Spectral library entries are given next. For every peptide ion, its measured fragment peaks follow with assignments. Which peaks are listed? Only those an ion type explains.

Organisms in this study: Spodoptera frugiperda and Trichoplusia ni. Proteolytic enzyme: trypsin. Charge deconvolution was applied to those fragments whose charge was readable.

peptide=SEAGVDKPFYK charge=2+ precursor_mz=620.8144
129.103[15] [y1-H2O]
136.077[12] [imm Y]
147.112[23] [y1]
189.088[91] [a2]
217.082[87] [b2]
477.257[23] [y8++]
512.780[20] [y9++]
554.296[54] [y4]
682.392[28] [y5]
797.421[29] [y6]
953.513[80] [y8]
1024.548[100] [y9]
ID confidence: 0.99

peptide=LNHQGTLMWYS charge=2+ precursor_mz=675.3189
136.076[97] [imm Y]
159.092[78] [imm W]
251.104[10] [y2-H2O]
266.125[5] [internal-HQ]
269.113[41] [y2]
290.133[9] [internal-MW-CO]
318.127[9] [internal-MW]
322.155[25] [internal-WY-CO]
350.150[9] [internal-WY]
365.191[10] [b3]
493.254[13] [b4]
550.274[4] [b5]
633.307[15] [b6-H2O]
651.322[22] [b6]
736.412[8] [a7]
746.398[19] [b7-H2O]
764.407[53] [b7]
867.450[11] [a8]
877.435[10] [b8-H2O]
878.421[21] [b8-NH3]
895.446[100] [b8]
1053.528[17] [a9]
1064.508[15] [b9-NH3]
1081.527[50] [b9]
ID confidence: 0.99

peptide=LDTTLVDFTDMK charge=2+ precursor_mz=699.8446
130.086[7] [y1-NH3]
147.113[10] [y1]
201.123[22] [a2]
215.139[7] [internal-TL]
217.082[7] [internal-DT]
229.118[37] [b2]
278.154[30] [y2]
312.155[36] [b3-H2O]
330.167[10] [b3]
364.149[6] [internal-DFT]
393.181[11] [y3]
413.203[23] [b4-H2O]
431.214[7] [b4]
479.180[9] [internal-DFTD]
494.231[22] [y4]
641.297[29] [y5]
756.326[65] [y6]
855.392[100] [y7]
968.474[60] [y8]
1069.527[40] [y9]
1170.581[32] [y10]
1285.606[14] [y11]
ID confidence: 0.99

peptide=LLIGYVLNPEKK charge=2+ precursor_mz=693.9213
136.076[7] [imm Y]
147.113[3] [y1]
199.181[52] [a2]
227.175[49] [b2]
275.208[5] [y2]
334.178[6] [internal-IGY]
355.198[7] [internal-PEK]
447.264[5] [internal-LIGY]
501.299[23] [y4]
615.351[16] [y5]
728.435[22] [y6]
827.505[27] [y7]
990.565[17] [y8]
1030.565[4] [y9-NH3]
1047.579[100] [y9]
1160.671[54] [y10]
ID confidence: 0.99

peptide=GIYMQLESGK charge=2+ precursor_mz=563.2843
129.103[5] [y1-H2O]
136.076[94] [imm Y]
143.118[84] [a2]
171.113[17] [b2]
187.108[3] [y2-NH3]
204.134[6] [y2]
260.106[7] [internal-MQ]
291.168[25] [y3]
334.175[17] [b3]
420.211[15] [y4]
423.173[12] [internal-YMQ]
533.291[25] [y5]
643.341[5] [y6-H2O]
644.328[36] [y6-NH3]
661.350[62] [y6]
792.392[89] [y7]
955.457[100] [y8]
ID confidence: 0.99